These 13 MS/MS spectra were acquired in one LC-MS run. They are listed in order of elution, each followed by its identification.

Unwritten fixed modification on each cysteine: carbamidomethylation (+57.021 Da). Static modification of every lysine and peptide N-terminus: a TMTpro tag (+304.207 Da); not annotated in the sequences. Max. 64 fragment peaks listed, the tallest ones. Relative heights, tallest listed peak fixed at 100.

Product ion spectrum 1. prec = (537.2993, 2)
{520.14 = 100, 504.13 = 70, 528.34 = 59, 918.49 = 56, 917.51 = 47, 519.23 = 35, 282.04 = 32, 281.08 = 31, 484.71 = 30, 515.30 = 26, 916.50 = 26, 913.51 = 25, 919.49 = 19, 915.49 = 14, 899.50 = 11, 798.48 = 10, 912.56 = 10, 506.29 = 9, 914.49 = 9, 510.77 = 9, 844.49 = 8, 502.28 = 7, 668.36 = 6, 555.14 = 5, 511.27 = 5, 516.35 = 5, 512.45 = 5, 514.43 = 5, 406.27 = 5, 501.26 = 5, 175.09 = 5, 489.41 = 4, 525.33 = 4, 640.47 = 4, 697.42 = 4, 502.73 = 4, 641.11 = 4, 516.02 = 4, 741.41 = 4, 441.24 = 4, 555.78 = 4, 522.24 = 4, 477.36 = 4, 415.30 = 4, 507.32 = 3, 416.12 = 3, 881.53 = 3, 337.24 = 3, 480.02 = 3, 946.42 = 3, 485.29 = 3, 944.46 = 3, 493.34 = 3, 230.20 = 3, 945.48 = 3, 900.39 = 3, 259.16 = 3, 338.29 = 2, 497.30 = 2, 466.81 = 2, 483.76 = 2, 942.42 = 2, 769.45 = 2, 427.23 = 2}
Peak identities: y1+ 175.09, y2-NH3+ 259.16, b1+ 406.27, b2+ 477.36, p-H2O++ 528.34, b3+ 640.47, y6+ 668.36, b4+ 697.42, b5+ 798.48, b6-H2O+ 881.53, b6+ 899.50, b6+ M+1 900.39
First choice: TAYGTTR
Reliability: fairly high, 90%
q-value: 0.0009
Source protein: Alpha-N-acetylglucosaminidase (KY5_6565c, A0A291QJF1)
Organism: Streptomyces formicae

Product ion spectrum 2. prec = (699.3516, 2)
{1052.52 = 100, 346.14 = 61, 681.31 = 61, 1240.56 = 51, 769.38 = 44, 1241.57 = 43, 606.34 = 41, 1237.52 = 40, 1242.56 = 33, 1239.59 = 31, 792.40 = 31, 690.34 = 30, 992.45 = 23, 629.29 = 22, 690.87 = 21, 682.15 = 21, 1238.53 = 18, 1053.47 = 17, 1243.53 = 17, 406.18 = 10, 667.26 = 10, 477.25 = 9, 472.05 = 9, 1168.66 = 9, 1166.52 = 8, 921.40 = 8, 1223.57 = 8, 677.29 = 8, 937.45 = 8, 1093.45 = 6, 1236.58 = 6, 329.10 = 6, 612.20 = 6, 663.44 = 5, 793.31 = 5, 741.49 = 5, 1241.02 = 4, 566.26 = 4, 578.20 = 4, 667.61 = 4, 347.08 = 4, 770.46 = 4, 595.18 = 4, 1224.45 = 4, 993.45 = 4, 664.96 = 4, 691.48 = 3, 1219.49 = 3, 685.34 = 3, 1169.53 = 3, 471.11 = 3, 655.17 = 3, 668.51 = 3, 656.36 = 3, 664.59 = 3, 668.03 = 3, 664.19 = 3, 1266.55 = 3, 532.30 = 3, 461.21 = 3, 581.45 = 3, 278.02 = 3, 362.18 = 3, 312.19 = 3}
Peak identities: y3-NH3+ 329.10, y3+ 346.14, b1+ 406.18, y4+ 461.21, b2+ 477.25, y5+ 532.30, b3+ 606.34, y6-NH3+ 612.20, y6+ 629.29, p-H2O++ 690.34, a4+ 741.49, b4+ 769.38, b4+ M+1 770.46, y7+ 792.40, y7+ M+1 793.31, y8+ 921.40, b6+ 937.45, y9+ 992.45, y9+ M+1 993.45, b7+ 1052.52, b7+ M+1 1053.47, b8+ 1166.52, b9+ 1223.57, b9+ M+1 1224.45
First choice: TAEYPADNGR
Reliability: high, 99%
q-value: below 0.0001
Source protein: UDP-N-acetylglucosamine 1-carboxyvinyltransferase (KY5_6128c, A0A291QI05)
Organism: Streptomyces formicae

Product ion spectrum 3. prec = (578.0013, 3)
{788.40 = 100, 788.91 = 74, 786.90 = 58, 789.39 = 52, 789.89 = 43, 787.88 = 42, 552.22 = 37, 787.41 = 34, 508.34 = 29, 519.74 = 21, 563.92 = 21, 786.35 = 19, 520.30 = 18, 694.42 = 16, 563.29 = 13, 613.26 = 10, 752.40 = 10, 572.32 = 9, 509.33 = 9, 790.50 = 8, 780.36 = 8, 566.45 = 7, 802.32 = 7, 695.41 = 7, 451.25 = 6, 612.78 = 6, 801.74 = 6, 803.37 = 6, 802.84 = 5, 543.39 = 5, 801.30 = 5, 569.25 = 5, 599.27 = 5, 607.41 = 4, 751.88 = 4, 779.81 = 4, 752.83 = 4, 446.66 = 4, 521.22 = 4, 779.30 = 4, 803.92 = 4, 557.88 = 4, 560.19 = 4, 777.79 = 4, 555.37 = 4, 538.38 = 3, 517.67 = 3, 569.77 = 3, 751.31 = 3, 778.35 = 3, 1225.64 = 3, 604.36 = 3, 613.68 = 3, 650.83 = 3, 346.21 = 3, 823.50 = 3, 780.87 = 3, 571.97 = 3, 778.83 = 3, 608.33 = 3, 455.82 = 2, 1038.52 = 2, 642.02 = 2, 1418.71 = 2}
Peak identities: b3++ 346.21, y1+ 451.25, y2+ 508.34, y2+ M+1 509.33, b6++ 519.74, b7++ 563.29, p-H2O+++ 572.32, y3+ 607.41, b8++ 613.26, y4+ 694.42, y4+ M+1 695.41, y5+ 823.50, b6+ 1038.52
First choice: TREFAESVGK
Reliability: fairly high, 90%
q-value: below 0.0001
Source protein: 3-hydroxybutyryl-CoA dehydrogenase, 3-hydroxyacyl-CoA dehydrogenase (KY5_5502, A0A291QFE2)
Organism: Streptomyces formicae

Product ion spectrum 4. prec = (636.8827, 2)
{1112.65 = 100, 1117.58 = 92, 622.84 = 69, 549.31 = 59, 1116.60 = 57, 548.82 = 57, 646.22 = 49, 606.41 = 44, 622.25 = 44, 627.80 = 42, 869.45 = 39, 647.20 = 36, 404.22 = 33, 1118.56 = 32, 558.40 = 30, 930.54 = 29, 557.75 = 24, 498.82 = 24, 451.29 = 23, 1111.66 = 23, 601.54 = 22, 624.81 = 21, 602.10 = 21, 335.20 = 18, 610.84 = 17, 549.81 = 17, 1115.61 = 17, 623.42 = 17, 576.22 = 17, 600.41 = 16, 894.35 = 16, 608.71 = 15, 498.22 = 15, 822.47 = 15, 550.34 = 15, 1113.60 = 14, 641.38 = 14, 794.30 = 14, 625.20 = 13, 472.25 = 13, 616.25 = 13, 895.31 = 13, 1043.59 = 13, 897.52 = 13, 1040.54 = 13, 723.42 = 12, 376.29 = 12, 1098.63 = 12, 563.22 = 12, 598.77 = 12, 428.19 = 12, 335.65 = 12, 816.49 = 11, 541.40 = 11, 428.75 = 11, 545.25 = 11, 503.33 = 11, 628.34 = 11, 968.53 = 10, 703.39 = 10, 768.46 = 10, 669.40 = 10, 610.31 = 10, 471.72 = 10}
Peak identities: a1+ 376.29, b1+ 404.22, b2+ 503.33, p-H2O++ 627.80, y6+ 641.38, b4+ 703.39, b5+ 816.49, y8+ 869.45, b6+ 930.54, b8+ 1098.63
First choice: VVEALNPAR
Reliability: fairly high, 90%
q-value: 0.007
Source protein: Siderophore biosynthesis non-ribosomal peptide synthetase modules, Bacillibactin synthetase component F (KY5_0487c, A0A291Q1Y7)
Organism: Streptomyces formicae

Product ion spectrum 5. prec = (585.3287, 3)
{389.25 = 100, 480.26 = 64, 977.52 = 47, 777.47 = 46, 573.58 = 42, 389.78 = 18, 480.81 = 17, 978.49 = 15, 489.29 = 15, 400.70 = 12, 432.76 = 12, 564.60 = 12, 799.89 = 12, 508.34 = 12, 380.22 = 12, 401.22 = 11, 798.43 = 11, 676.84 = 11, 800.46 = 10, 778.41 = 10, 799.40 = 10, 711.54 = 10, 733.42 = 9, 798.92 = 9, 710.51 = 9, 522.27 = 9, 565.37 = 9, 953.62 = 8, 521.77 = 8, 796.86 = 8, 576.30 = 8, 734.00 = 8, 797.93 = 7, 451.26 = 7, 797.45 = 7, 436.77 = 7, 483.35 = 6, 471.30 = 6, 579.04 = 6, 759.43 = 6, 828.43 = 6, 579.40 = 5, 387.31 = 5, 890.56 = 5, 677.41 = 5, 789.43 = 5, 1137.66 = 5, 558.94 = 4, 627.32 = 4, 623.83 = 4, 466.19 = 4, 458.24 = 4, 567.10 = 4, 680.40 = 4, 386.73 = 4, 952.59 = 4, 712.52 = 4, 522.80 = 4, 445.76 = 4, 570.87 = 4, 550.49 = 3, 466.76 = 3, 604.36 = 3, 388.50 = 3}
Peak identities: y5-H2O++ 380.22, y5++ 389.25, y6++ 432.76, b5++ 445.76, y1+ 451.26, b6-H2O++ 480.26, y7++ 483.35, b6++ 489.29, y2+ 508.34, b2+ 604.36, y4+ 680.40, y5+ 777.47, y5+ M+1 778.41, b4+ 789.43, b5+ 890.56, b6+ 977.52, b6+ M+1 978.49
First choice: WIGQTSPDGGK
Reliability: high, 99%
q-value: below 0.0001
Source protein: Secreted protein (KY5_7878, A0A291QN11)
Organism: Streptomyces formicae

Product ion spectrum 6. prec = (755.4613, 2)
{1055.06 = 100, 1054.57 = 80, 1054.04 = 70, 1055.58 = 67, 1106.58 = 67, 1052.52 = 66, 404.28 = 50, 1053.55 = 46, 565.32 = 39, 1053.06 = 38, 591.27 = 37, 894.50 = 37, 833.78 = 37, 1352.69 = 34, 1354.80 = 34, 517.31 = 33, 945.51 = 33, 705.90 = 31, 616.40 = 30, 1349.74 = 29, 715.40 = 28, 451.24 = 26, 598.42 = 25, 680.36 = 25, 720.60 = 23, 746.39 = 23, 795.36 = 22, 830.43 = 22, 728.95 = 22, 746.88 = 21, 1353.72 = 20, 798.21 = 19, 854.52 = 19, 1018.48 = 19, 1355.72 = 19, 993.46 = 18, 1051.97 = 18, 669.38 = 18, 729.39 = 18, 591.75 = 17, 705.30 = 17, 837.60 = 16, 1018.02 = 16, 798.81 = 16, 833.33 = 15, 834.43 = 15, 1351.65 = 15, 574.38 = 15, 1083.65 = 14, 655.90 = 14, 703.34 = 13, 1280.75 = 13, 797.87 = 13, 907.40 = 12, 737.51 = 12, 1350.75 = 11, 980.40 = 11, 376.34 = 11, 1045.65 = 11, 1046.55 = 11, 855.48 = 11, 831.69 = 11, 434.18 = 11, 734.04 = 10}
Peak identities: a1+ 376.34, b1+ 404.28, y1+ 451.24, b2+ 517.31, y2+ 565.32, b3-H2O+ 598.42, b3+ 616.40, y3+ 680.36, b4+ 715.40, p-H2O++ 746.39, y4+ 795.36, b5+ 830.43, y5+ 894.50, b6+ 945.51, y6+ 993.46, y7+ 1106.58
First choice: VLVVDDNK
Reliability: high, 99%
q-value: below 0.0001
Source protein: Response regulator receiver (KY5_5469, A0A291QG35)
Organism: Streptomyces formicae

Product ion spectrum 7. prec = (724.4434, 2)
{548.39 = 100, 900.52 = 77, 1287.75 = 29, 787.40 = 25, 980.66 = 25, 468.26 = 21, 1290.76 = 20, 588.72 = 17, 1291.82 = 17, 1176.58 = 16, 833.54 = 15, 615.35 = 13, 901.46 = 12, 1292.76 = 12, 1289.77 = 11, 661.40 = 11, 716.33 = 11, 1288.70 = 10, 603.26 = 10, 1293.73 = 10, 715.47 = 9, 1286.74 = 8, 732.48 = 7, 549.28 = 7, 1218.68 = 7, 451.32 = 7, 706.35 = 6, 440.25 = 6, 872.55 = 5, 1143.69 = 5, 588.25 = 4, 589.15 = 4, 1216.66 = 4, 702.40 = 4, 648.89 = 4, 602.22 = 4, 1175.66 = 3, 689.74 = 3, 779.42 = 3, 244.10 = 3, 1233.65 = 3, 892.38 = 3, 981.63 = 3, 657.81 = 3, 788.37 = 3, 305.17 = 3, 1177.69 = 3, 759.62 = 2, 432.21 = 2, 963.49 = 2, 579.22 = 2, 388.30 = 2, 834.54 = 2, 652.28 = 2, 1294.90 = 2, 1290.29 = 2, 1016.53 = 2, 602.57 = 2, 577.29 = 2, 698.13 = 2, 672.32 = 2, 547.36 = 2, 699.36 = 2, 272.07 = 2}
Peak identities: a1+ 440.25, y1+ 451.32, b1+ 468.26, y2+ 548.39, y2+ M+1 549.28, b2+ 615.35, y3+ 661.40, b3+ 716.33, y4+ 732.48, b4+ 787.40, b4+ M+1 788.37, y5+ 833.54, y5+ M+1 834.54, a5+ 872.55, b5+ 900.52, b5+ M+1 901.46, y6-NH3+ 963.49, y6+ 980.66, y6+ M+1 981.63
First choice: YFTALPK
Reliability: high, 99%
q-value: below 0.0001
Source protein: Putative sporulation protein K (KY5_0841, A0A291Q2A6)
Organism: Streptomyces formicae

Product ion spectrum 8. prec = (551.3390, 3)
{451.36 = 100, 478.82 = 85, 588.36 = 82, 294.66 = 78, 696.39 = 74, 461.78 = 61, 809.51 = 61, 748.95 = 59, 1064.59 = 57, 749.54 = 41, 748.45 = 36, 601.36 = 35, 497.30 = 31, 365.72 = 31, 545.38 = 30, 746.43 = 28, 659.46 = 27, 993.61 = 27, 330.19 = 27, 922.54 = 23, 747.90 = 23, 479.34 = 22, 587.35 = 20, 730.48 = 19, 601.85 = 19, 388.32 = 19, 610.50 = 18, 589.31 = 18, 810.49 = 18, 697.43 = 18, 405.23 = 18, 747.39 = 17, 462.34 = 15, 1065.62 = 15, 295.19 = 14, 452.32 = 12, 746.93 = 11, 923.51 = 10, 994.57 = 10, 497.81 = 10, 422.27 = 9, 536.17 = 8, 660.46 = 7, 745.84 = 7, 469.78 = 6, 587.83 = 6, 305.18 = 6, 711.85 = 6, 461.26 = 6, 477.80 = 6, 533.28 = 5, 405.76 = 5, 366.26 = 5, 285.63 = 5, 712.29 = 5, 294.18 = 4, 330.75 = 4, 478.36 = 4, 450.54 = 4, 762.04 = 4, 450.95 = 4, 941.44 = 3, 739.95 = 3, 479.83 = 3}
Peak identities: y2++ 294.66, y3++ 330.19, y4++ 365.72, b4++ 405.23, y5++ 422.27, y1+ 451.36, y1+ M+1 452.32, b5++ 461.78, y6++ 478.82, b6++ 497.30, p-H2O+++ 545.38, y2+ 588.36, y2+ M+1 589.31, b8++ 601.36, y3+ 659.46, y3+ M+1 660.46, b3+ 696.39, b3+ M+1 697.43, y4+ 730.48, b4+ 809.51, b4+ M+1 810.49, b5+ 922.54, b5+ M+1 923.51, b6+ 993.61, b6+ M+1 994.57, b7+ 1064.59, b7+ M+1 1065.62
First choice: YLDLLAAHK
Reliability: high, 99%
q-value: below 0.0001

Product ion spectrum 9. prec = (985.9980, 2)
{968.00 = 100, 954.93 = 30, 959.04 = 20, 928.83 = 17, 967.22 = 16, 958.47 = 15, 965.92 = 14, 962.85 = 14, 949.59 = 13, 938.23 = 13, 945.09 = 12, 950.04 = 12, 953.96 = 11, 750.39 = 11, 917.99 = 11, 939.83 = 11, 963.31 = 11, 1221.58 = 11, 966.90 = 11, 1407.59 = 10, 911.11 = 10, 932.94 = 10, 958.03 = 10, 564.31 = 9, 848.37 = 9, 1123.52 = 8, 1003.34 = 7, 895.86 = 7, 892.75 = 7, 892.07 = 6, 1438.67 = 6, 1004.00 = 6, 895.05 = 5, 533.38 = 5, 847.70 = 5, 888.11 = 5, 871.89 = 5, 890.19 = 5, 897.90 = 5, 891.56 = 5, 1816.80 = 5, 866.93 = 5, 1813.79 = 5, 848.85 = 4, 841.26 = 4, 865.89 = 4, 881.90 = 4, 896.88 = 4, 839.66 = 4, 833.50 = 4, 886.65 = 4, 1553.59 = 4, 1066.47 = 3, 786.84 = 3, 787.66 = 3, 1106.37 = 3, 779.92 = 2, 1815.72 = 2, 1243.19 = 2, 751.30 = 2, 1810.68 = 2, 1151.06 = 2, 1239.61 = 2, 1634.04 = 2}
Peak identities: b2+ 533.38, y4+ 564.31, y6+ 750.39, y6+ M+1 751.30, b5+ or y7-NH3+ 848.37, a6+ 949.59, y9+ 1123.52, b8+ 1221.58, b10+ 1407.59, y12+ 1438.67, y13+ 1553.59
First choice: LDVTDEEDADLLYR
Reliability: fairly high, 90%
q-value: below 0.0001
Source protein: Uncharacterized protein (KY5_3055c, A0A291Q9C2)
Organism: Streptomyces formicae

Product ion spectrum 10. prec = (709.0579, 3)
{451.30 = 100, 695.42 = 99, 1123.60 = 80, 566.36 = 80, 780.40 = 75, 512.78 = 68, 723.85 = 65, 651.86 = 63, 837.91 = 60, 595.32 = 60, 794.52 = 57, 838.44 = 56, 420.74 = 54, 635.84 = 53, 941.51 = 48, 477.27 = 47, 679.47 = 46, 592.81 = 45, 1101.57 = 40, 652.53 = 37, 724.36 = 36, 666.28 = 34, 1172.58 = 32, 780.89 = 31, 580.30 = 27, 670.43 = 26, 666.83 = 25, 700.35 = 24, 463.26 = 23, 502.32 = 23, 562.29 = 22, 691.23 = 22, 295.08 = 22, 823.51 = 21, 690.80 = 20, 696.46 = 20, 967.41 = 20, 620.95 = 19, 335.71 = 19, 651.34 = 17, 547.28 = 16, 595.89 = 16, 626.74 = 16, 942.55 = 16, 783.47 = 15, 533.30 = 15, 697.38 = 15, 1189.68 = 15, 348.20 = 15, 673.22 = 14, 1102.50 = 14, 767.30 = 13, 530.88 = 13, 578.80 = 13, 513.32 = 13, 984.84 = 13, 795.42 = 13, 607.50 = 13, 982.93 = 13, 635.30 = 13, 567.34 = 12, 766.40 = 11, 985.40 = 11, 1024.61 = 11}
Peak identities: b3++ 335.71, b5++ 420.74, y1+ 451.30, b6++ 477.27, b7++ 512.78, b2+ 533.30, y2+ 566.36, y2+ M+1 567.34, b8++ 592.81, b9++ 666.28, b3+ 670.43, y3+ 679.47, b10++ 723.85, b11++ 780.40, b4+ 783.47, y4+ 794.52, y4+ M+1 795.42, b12++ 837.91, y5+ 941.51, y5+ M+1 942.55, b7+ 1024.61, y6+ 1101.57, y6+ M+1 1102.50, y7+ 1172.58
First choice: IDHIGIACFDLDK
Reliability: high, 99%
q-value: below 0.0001
Source protein: Methylmalonyl-CoA epimerase, Ethylmalonyl-CoA epimerase (KY5_5516c, A0A291QGC0)
Organism: Streptomyces formicae

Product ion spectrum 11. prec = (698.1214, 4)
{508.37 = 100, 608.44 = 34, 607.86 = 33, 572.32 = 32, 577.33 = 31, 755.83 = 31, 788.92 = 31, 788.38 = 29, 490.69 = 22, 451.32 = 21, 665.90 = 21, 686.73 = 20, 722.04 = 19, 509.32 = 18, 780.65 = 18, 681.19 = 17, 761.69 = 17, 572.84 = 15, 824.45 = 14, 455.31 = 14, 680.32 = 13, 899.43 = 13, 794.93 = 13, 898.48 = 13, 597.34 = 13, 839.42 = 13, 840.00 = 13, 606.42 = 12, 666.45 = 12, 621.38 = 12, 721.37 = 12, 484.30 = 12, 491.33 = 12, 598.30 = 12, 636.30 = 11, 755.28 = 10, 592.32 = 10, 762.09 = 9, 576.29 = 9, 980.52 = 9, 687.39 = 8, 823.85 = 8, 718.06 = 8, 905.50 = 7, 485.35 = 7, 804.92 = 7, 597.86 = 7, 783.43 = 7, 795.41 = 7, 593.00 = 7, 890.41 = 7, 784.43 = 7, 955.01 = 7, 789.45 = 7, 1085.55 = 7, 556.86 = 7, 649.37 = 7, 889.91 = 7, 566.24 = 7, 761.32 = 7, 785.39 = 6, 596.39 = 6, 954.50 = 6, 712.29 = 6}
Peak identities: y1+ 451.32, y2+ 508.37, y2+ M+1 509.32, y7++ 556.86, b8++ 572.32, y8++ 592.32, b9++ 607.86, y3+ 621.38, b10++ 636.30, y9++ 665.90, b11++ 686.73, b12-H2O++ 721.37, y12++ 788.92, b13-H2O++ 794.93, y13++ 823.85, b14++ 839.42, b15++ 889.91, y14++ 905.50, b16-H2O++ 954.50, b7+ 980.52
First choice: ALGYEAAYAGTSFATFDQLGK
Reliability: fairly high, 90%
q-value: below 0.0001

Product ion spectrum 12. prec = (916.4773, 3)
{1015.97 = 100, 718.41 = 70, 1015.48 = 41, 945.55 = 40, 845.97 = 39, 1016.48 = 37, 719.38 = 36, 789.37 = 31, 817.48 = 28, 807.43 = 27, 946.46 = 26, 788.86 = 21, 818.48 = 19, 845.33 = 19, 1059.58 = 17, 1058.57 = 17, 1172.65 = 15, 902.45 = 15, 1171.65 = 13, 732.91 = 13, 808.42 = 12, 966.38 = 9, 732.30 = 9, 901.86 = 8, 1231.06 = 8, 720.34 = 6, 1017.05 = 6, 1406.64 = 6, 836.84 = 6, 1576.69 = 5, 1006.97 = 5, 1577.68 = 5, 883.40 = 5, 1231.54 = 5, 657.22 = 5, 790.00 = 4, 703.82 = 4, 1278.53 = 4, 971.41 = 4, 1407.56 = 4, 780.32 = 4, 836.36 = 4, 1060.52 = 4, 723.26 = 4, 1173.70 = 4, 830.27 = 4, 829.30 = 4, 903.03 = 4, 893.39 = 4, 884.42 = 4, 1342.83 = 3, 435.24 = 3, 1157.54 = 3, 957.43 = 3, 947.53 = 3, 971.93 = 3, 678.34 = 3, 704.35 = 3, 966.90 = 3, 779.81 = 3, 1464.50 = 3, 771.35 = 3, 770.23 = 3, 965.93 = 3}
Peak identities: y3+ 435.24, b5+ 678.34, b13++ 703.82, y6+ 718.41, y6+ M+1 719.38, b14++ 732.30, b15++ 788.86, b6+ 807.43, b6+ M+1 808.42, y7+ 817.48, y7+ M+1 818.48, b16++ 845.33, b17++ 902.45, y8+ 945.55, y8+ M+1 946.46, b18++ 966.38, b19++ 1015.97, y9+ 1058.57, y10+ 1171.65, b11+ 1278.53, b13+ 1406.64, b13+ M+1 1407.56, b15+ 1576.69, b15+ M+1 1577.68
First choice: GATGSEPDSGDGAGILLQVPDAFLR
Reliability: fairly high, 90%
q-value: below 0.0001

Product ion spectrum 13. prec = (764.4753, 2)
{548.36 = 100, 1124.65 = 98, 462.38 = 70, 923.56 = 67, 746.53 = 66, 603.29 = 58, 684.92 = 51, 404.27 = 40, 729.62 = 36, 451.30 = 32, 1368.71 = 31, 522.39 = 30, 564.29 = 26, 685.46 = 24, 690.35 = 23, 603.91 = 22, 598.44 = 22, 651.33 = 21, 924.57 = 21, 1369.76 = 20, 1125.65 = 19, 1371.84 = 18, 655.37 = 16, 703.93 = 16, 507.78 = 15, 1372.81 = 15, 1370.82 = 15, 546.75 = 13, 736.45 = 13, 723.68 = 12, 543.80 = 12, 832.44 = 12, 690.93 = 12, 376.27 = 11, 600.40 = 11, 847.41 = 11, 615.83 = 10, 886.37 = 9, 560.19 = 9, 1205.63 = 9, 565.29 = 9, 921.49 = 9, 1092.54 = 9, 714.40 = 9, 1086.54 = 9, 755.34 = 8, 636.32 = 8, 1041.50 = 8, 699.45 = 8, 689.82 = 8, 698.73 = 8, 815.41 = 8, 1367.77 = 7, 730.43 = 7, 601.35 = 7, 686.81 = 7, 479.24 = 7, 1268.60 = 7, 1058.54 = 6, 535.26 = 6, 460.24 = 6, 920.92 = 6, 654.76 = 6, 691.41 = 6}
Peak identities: a1+ 376.27, b1+ 404.27, b3+ 600.40, b4+ 699.45, p-H2O++ 755.34, y10+ 1124.65, y10+ M+1 1125.65
First choice: VPVVVEAILER
Reliability: fairly high, 90%
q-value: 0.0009

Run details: Organism of origin: Streptomyces formicae. Recorded for this sample: material: whole-cell biomass; medium: SFM agar; time: 5 days growth. The protease here was trypsin. Setup: Orbitrap Eclipse, CID. Expect fragment mass errors of up to 0.5 m/z.